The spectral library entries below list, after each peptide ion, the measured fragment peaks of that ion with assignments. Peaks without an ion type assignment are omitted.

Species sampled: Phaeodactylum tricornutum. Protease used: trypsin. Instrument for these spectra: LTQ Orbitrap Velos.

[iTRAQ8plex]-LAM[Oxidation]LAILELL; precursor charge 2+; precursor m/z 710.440
132.102 6 y1
227.175 4 y2-H2O
243.134 34 int. LE
245.185 35 y2
305.211 4 whole tag
356.218 23 y3-H2O
374.230 5 y3
418.294 4 b1
487.312 7 y4
636.359 5 b3
749.449 9 b4
820.485 48 b5
933.570 100 b6
1046.657 32 b7
1175.697 98 b8
1288.771 4 b9
Certainty: firm